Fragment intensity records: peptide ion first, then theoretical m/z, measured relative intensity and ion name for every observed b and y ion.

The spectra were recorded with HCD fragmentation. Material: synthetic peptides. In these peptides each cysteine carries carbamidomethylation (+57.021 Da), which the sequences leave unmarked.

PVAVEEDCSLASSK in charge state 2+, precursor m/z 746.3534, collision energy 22
BEGIN PEAKS
147.11/50 <y1>
197.13/816 <b2>
234.14/166 <y2>
268.17/921 <b3>
321.18/285 <y3>
367.23/698 <b4>
392.21/205 <y4>
496.28/324 <b5>
505.30/50 <y5>
563.24/21 <y10++>
592.33/78 <y6>
612.77/39 <y11++>
625.32/191 <b6>
648.29/166 <y12++>
697.83/78 <y13++>
740.35/239 <b7>
752.36/210 <y7>
867.39/267 <y8>
900.38/30 <b8>
987.41/32 <b9>
996.43/414 <y9>
1100.49/52 <b10>
1125.47/876 <y10>
1171.53/106 <b11>
1224.54/447 <y11>
1258.56/41 <b12>
1295.58/1000 <y12>
1394.65/70 <y13>
END PEAKS

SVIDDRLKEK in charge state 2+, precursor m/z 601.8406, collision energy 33
BEGIN PEAKS
147.11/860 <y1>
187.11/502 <b2>
276.16/220 <y2>
394.73/117 <y6++>
404.25/163 <y3>
452.25/61 <y7++>
508.79/377 <y8++>
517.33/119 <y4>
528.79/403 <b9++>
558.32/73 <y9++>
673.44/178 <y5>
686.35/75 <b6>
788.46/382 <y6>
799.43/82 <b7>
903.49/688 <y7>
927.53/631 <b8>
1016.57/1000 <y8>
1056.57/207 <b9>
END PEAKS

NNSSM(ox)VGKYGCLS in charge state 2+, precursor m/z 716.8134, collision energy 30
BEGIN PEAKS
219.13/199 <y2>
229.09/791 <b2>
316.13/226 <b3>
599.25/115 <y5>
727.34/201 <y6>
784.37/1000 <y7>
883.43/437 <y8>
1030.47/179 <y9>
1117.50/251 <y10>
1204.53/269 <y11>
END PEAKS

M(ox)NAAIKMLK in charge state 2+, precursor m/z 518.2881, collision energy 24
BEGIN PEAKS
147.11/933 <y1>
260.20/384 <y2>
262.09/1000 <b2>
333.12/563 <b3>
391.24/273 <y3>
404.16/373 <b4>
517.24/114 <b5>
632.42/494 <y5>
645.34/76 <b6>
703.45/986 <y6>
774.49/899 <y7>
776.38/279 <b7>
888.53/103 <y8>
889.46/580 <b8>
END PEAKS

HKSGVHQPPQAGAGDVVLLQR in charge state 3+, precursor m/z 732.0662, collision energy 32
BEGIN PEAKS
175.12/87 <y1>
266.16/116 <b2>
303.18/31 <y2>
323.67/48 <b6++>
353.19/34 <b3>
387.70/150 <b7++>
416.26/53 <y3>
436.23/106 <b8++>
484.76/21 <b9++>
529.35/103 <y4>
548.79/85 <b10++>
584.30/78 <b11++>
612.82/38 <b12++>
613.85/13 <y12++>
628.41/110 <y5>
646.34/104 <b6>
648.33/37 <b13++>
662.37/159 <y13++>
710.90/1000 <y14++>
727.48/142 <y6>
734.36/45 <b15++>
774.40/384 <b7>
783.89/25 <b16++>
842.51/37 <y7>
843.46/32 <y16++>
899.53/204 <y8>
965.02/56 <y19++>
970.57/89 <y9>
1027.59/261 <y10>
1029.07/35 <y20++>
1098.63/237 <y11>
1226.69/62 <y12>
1323.74/172 <y13>
1420.79/198 <y14>
END PEAKS

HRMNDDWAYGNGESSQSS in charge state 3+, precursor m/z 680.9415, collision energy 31
BEGIN PEAKS
106.05/219 <y1>
193.08/649 <y2>
385.16/441 <b6++>
478.20/489 <b7++>
513.71/1000 <b8++>
595.25/515 <b9++>
623.76/210 <b10++>
654.28/95 <b5>
709.29/383 <b12++>
769.30/530 <b6>
773.81/592 <b13++>
817.33/207 <b14++>
852.33/274 <y9>
860.84/247 <b15++>
924.87/169 <b16++>
955.38/234 <b7>
1026.42/498 <b8>
1189.48/209 <b9>
1246.51/55 <b10>
END PEAKS

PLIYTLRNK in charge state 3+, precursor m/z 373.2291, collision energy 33
BEGIN PEAKS
147.11/158 <y1>
211.14/372 <b2>
261.16/54 <y2>
316.20/46 <y5++>
324.23/102 <b3>
397.73/167 <y6++>
417.26/105 <y3>
454.27/104 <y7++>
530.34/227 <y4>
588.34/25 <b5>
631.39/753 <y5>
794.45/1000 <y6>
907.54/121 <y7>
END PEAKS